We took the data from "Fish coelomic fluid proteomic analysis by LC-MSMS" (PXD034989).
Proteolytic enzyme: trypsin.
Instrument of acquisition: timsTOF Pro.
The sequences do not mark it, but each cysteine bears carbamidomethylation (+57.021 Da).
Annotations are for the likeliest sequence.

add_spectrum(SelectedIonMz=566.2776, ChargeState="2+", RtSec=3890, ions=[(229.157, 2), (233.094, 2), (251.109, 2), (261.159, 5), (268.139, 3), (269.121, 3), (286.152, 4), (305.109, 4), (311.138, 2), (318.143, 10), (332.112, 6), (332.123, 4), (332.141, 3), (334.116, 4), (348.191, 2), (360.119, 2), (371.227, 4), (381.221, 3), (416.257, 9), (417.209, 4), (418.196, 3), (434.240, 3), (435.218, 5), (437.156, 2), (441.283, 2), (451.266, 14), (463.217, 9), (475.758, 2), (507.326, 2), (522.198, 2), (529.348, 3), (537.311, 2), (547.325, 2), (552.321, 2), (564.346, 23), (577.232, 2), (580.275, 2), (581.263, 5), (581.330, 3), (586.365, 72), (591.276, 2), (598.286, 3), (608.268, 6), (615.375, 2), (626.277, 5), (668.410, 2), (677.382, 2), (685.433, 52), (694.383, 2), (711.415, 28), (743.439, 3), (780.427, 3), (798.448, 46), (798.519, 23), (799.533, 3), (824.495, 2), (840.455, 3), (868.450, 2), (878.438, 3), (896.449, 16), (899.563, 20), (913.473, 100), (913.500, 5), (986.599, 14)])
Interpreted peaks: FL internal (261.159), SFL internal (348.191), y3-17 (434.240), y3 (451.266), DSFL internal (463.217), y4-17 (547.325), y4 (564.346), y5-17 (694.383), y5 (711.415), y6-18 (780.427), y6 (798.448), y7-17 (896.449), y7 (913.473)
Likeliest peptide: SMDSFLYLR - 99%
Mods: none
Formula: C51H78N12O15S
Calculated monoisotopic mass: 1130.5430 Da
Intensity explained: 44%
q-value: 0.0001
Precursor neutral mass: 1130.541 Da